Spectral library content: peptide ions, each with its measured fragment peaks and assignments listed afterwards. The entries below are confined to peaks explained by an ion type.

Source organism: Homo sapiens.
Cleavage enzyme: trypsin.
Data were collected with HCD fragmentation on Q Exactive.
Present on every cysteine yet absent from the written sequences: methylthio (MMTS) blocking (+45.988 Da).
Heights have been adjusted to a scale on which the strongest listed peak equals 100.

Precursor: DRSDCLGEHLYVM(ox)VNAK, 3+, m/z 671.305
147.11;23 y1
218.15;20 y2
315.17;8 y3-NH3
332.19;14 y3
431.26;7 y4
474.19;13 b4
513.79;8 y9-CH4SO++
514.30;14 y5-CH4SO
530.20;100 b9++
545.79;8 y9++
586.74;37 b10++
613.37;10 y6-CH4SO
649.97;56 p-CH4SO+++
668.27;25 b11++
677.37;14 y6
717.81;21 b12++
776.43;36 y7-CH4SO
791.33;21 b13++
793.29;14 b7
840.43;42 y7
889.51;17 y8-CH4SO
894.34;10 a8
922.34;85 b8
953.51;21 y8
1059.39;13 b9
Confidence: secure, 99%

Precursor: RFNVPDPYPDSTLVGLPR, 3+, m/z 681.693
175.12;9 y1
183.15;8 internal LP-CO
185.09;7 internal PD-CO
185.16;23 internal LV-CO
211.14;8 internal LP
213.09;34 internal PD
213.16;15 internal LV
233.13;19 internal PY-CO
255.14;7 y2-NH3
261.12;8 internal PY
272.17;14 y2
300.12;10 internal PDS
385.25;8 y3
413.71;13 b7++
442.28;45 y4
489.29;6 a4
517.29;27 b4
527.80;21 y10++
541.35;46 y5
654.43;17 y6
729.37;100 b6
755.48;8 y7
826.42;27 b7
842.51;27 y8
877.45;9 b16-H2O++
957.54;17 y9
961.49;23 a8
989.48;54 b8
1054.59;89 y10
Confidence: secure, 99%

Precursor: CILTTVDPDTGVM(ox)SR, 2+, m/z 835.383
175.12;12 y1
235.09;48 a2
263.09;47 b2
376.17;11 b3
459.21;11 b4-H2O
602.32;25 y6-CH4SO
666.32;21 y6
814.40;92 y8-CH4SO
878.40;100 y8
929.42;19 y9-CH4SO
993.42;31 y9
1028.50;14 y10-CH4SO
1092.50;20 y10
1129.54;19 y11-CH4SO
1193.53;16 y11
1294.59;11 y12
Confidence: secure, 99%

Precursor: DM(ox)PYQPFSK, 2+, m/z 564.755
84.04;12 immonium Q-NH3
84.08;27 immonium K-NH3
101.07;13 immonium Q
120.08;23 immonium F
129.10;58 y1-H2O
130.09;6 y1-NH3
136.08;23 immonium Y
147.11;19 y1
199.07;11 b2-CH4SO
234.14;23 y2
263.07;24 b2
332.16;6 internal PFS
381.21;6 y3
389.18;27 internal PYQ
433.72;14 y7++
478.26;100 y4
589.30;26 y5-NH3
769.38;16 y6
866.44;74 y7
Confidence: secure, 99%

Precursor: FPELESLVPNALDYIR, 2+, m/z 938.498
136.08;2 immonium Y
175.12;6 y1
199.11;3 internal PE-CO
217.13;9 a2
227.10;19 internal PE
243.13;2 internal EL
245.13;15 b2
340.19;16 internal PEL
374.17;16 b3
451.27;12 y3
459.26;7 a4
469.23;21 internal PELE
487.25;5 b4
566.29;2 y4
616.30;8 b5
669.34;2 internal PELESL
703.33;6 b6
750.40;2 y6
788.42;6 a7
798.40;4 b7-H2O
816.41;6 b7
915.48;5 b8
961.51;100 y8
1060.58;28 y9
1173.67;10 y10
1260.69;25 y11
1371.73;3 y12-H2O
1389.74;16 y12
1502.81;8 y13
1631.86;6 y14
1632.87;6 y14 M+1
Confidence: secure, 99%